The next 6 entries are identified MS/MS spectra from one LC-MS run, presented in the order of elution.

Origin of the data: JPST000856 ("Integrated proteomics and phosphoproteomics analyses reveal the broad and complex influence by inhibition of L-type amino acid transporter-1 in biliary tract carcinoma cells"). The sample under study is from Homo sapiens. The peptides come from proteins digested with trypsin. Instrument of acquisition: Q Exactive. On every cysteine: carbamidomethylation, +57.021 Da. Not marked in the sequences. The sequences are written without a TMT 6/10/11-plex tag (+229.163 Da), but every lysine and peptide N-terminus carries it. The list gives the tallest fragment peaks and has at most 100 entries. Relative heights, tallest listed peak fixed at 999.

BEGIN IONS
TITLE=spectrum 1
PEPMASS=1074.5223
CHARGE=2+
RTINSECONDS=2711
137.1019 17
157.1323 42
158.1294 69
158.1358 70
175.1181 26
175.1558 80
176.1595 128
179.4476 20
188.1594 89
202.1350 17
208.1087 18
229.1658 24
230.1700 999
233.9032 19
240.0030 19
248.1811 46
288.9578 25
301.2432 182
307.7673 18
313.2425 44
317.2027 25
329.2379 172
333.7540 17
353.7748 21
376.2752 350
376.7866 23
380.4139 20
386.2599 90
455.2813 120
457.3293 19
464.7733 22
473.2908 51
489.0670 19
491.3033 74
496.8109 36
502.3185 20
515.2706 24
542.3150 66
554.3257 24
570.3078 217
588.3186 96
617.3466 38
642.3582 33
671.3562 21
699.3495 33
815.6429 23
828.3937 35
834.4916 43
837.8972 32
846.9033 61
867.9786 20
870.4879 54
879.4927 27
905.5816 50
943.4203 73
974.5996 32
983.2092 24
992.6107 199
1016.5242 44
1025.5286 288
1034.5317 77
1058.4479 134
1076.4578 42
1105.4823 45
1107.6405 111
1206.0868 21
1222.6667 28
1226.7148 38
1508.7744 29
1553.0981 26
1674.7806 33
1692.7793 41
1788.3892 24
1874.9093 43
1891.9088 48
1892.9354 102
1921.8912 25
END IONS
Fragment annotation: 376.2752 y1, 491.3033 y2, 905.5816 y4, 992.6107 y5, 1107.6405 y6, 554.3257 y6^2+, 1222.6667 y7, 329.2379 b1, 386.2599 b2, 473.2908 y2-18, 974.5996 y5-18, 455.2813 b3-98, 570.3078 b4-98, 699.3495 b5-98, 828.3937 b6-98, 943.4203 b7-98, 1058.4479 b8-98, 1674.7806 b12-98, 837.8972 b12-98^2+, 301.2432 a1, 1025.5286 parent-98^2+, 502.3185 int. SGK, 617.3466 int. DSGK, 230.1700 tag ion
Putative peptide: VGS[Phospho]DEEDDSGKDK - 99%

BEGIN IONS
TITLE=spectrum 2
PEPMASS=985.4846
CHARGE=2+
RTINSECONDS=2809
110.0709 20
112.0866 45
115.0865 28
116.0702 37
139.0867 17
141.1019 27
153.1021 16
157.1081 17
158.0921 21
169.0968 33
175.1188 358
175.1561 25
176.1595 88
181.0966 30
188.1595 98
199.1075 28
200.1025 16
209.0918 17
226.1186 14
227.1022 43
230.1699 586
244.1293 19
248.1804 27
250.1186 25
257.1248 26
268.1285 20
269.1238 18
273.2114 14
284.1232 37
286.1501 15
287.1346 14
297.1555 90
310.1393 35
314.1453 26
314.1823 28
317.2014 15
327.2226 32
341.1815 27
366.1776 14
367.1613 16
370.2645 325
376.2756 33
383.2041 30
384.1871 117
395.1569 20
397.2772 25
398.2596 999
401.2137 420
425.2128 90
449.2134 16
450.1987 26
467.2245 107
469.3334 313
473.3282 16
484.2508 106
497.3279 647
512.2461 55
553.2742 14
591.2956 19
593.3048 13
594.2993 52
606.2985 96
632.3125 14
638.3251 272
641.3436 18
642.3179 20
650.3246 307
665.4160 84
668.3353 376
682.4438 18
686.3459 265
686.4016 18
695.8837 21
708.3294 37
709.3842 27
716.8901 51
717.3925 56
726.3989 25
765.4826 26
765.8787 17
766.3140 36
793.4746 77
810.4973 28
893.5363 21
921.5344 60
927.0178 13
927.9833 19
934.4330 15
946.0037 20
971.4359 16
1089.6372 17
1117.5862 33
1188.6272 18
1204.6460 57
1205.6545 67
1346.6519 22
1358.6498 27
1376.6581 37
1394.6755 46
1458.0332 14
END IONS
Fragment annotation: 175.1188 y1, 401.2137 y3, 766.3140 y6, 327.2226 b1, 398.2596 b2, 497.3279 b3, 665.4160 b5, 793.4746 b6, 921.5344 b7, 1204.6460 b10, 157.1081 y1-18, 158.0921 y1-17, 286.1501 y2-18, 287.1346 y2-17, 383.2041 y3-18, 384.1871 y3-17, 484.2508 y4-98, 668.3353 y6-98, 370.2645 a2, 469.3334 a3, 765.4826 a6, 893.5363 a7, 141.1019 int. PA-28, 169.0968 int. PA, 199.1075 int. PE-28, 200.1025 int. AQ, 209.0918 int. PE-18, 226.1186 int. QP, 227.1022 int. PE, 257.1248 int. QQ, 284.1232 int. PAD, 297.1555 int. PAQ, 425.2128 int. PAQQ, 593.3048 int. PAQQPA, 112.0866 immonium R-17, 230.1699 tag ion, 1205.6545 b10 M+1
Putative peptide: PAVPAQQPADPST[Phospho]PER - 95%; PAVPAQQPADPS[Phospho]TPER - 5%

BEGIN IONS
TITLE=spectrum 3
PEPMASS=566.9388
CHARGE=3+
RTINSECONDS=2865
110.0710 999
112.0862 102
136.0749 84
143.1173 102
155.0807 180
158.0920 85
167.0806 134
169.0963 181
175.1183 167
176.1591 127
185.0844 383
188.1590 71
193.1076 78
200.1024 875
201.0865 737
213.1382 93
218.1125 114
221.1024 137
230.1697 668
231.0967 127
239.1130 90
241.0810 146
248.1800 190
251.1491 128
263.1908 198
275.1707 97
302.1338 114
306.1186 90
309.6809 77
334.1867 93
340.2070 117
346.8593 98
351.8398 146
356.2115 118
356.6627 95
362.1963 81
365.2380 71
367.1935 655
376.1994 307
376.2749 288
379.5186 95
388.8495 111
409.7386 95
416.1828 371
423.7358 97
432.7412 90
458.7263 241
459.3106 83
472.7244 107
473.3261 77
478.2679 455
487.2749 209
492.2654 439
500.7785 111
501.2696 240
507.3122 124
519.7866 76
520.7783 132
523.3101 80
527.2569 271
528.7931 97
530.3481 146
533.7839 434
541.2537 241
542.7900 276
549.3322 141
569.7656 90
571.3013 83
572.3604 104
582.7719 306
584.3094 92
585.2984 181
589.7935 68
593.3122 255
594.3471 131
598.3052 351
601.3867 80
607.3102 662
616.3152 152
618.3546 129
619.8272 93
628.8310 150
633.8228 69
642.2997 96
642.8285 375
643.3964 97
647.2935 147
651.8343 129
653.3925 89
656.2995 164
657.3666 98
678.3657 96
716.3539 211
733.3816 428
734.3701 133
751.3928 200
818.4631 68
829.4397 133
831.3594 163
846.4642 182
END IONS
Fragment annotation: 218.1125 y2, 549.3322 b2, 275.1707 b2^2+, 831.3594 b4, 416.1828 b4^2+, 472.7244 b5^2+, 541.2537 b6^2+, 656.2995 b8^2+, 200.1024 y2-18, 201.0865 y2-17, 618.3546 b3-98, 309.6809 b3-98^2+, 733.3816 b4-98, 367.1935 b4-98^2+, 846.4642 b5-98, 423.7358 b5-98^2+, 492.2654 b6-98^2+, 542.7900 b7-98^2+, 582.7719 b7-18^2+, 607.3102 b8-98^2+, 647.2935 b8-18^2+, 642.8285 b9-98^2+, 365.2380 a1, 302.1338 int. TEA, 110.0710 immonium H, 112.0862 immonium R-17, 136.0749 immonium Y, 230.1697 tag ion
Putative peptide: YRS[Phospho]DIHTEAVQA - 99%

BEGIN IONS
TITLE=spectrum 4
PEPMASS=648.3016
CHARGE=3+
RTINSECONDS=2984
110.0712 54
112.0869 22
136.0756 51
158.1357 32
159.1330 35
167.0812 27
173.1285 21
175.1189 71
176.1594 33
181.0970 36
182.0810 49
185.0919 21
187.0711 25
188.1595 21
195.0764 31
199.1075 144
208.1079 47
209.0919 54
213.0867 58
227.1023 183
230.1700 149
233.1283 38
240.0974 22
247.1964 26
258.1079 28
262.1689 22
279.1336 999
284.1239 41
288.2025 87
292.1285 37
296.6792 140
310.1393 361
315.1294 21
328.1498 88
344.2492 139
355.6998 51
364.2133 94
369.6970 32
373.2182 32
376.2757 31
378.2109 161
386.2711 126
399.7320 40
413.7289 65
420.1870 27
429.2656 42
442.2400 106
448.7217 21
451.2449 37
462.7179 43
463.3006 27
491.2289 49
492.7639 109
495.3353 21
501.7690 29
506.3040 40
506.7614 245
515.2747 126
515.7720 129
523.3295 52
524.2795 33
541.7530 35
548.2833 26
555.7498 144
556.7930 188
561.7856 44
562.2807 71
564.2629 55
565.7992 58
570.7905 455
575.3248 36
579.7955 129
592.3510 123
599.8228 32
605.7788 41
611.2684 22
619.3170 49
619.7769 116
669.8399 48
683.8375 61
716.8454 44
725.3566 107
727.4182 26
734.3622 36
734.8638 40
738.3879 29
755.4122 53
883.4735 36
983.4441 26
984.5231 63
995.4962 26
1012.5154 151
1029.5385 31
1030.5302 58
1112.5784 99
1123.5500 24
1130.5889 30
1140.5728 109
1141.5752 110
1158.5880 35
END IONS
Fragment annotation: 182.0810 y1, 279.1336 y2, 386.2711 b1, 523.3295 b2, 262.1689 b2^2+, 462.7179 b5^2+, 491.2289 b6^2+, 555.7498 b7^2+, 619.7769 b8^2+, 506.3040 b2-17, 592.3510 b3-98, 296.6792 b3-98^2+, 755.4122 b4-98, 378.2109 b4-98^2+, 413.7289 b5-98^2+, 883.4735 b6-98, 442.2400 b6-98^2+, 1012.5154 b7-98, 506.7614 b7-98^2+, 1140.5728 b8-98, 570.7905 b8-98^2+, 611.2684 b8-17^2+, 619.3170 b9-98^2+, 683.8375 b10-98^2+, 734.3622 b11-98^2+, 495.3353 a2, 187.0711 int. GE, 199.1075 int. PE-28, 209.0919 int. PE-18, 227.1023 int. PE, 240.0974 int. EQ-18, 258.1079 int. EQ, 292.1285 int. YAG, 310.1393 int. PET-18, 315.1294 int. GEQ, 328.1498 int. PET, 110.0712 immonium H, 112.0869 immonium R-17, 136.0756 immonium Y, 230.1700 tag ion, 734.8638 b11-98^2+ M+1, 1141.5752 b8-98 M+1
Putative peptide: RHS[Phospho]YAGEQPETVPY - 99%

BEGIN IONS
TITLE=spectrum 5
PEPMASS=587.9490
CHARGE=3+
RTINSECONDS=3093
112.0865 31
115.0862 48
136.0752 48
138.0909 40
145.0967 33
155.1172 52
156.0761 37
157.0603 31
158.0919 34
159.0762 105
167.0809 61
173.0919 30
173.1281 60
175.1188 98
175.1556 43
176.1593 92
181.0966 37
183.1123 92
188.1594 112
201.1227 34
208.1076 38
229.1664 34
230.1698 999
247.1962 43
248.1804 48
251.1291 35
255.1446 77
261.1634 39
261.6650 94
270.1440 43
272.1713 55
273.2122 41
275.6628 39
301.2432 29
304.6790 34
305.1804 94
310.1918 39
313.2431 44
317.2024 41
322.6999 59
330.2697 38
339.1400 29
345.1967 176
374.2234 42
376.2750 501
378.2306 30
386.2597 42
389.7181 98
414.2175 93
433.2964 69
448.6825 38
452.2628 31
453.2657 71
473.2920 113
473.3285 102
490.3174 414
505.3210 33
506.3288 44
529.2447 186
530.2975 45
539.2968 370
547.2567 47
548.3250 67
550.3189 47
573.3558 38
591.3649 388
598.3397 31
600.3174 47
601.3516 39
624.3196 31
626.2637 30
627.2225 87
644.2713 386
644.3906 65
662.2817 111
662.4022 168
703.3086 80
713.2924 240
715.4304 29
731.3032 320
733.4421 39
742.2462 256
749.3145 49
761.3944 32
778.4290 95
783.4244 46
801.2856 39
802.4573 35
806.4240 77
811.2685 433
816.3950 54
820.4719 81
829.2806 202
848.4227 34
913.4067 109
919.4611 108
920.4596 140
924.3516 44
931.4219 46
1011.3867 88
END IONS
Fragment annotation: 376.2750 y1, 490.3174 y2, 591.3649 y3, 662.4022 y4, 733.4421 y5, 820.4719 y6, 345.1967 b1, 627.2225 b3, 742.2462 b4, 829.2806 b5, 473.2920 y2-17, 573.3558 y3-18, 644.3906 y4-18, 322.6999 y4-18^2+, 715.4304 y5-18, 802.4573 y6-18, 414.2175 b2-98, 529.2447 b3-98, 644.2713 b4-98, 731.3032 b5-98, 811.2685 b5-18, 924.3516 b6-18, 931.4219 b7-98, 1011.3867 b7-18, 317.2024 a1, 801.2856 a5, 145.0967 int. AT-28, 159.0762 int. SA, 173.0919 int. AT, 173.1281 int. SI-28, 183.1123 int. SI-18, 201.1227 int. SI, 230.1698 tag ion
Putative peptide: DS[Phospho]DDSISAATNK - 99%

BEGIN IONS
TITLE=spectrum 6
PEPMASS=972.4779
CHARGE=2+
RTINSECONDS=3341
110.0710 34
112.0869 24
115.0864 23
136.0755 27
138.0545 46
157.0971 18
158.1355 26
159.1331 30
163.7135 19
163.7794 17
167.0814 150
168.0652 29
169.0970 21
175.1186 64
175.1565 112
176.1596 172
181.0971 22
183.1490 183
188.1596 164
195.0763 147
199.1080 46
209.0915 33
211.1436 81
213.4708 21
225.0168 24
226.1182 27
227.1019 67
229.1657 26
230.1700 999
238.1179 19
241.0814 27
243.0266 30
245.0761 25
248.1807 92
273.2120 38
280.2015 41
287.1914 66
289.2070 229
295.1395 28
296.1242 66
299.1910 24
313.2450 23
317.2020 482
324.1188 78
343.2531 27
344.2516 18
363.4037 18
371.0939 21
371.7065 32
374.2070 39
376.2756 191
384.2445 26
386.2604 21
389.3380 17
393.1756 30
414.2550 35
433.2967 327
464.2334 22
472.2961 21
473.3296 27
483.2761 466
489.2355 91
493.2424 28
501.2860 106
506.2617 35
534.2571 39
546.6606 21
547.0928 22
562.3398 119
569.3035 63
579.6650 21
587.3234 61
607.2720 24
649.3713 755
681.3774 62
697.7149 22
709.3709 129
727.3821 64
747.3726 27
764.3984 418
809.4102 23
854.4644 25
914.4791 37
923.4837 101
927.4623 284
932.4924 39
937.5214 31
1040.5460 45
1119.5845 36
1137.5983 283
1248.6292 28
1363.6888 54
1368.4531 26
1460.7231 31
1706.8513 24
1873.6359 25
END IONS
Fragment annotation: 376.2756 y1, 433.2967 y2, 562.3398 y3, 649.3713 y4, 764.3984 y5, 317.2020 b1, 414.2550 b2, 501.2860 b3, 727.3821 b5, 937.5214 b7, 747.3726 y5-17, 483.2761 b3-18, 709.3709 b5-18, 289.2070 a1, 386.2604 a2, 923.4837 parent-98^2+, 183.1490 int. PI-28, 199.1080 int. PE-28, 209.0915 int. PE-18, 211.1436 int. PI, 227.1019 int. PE, 136.0755 immonium Y, 230.1700 tag ion
Putative peptide: SPSPEPIY[Phospho]N[Deamidated]SEGK - 90%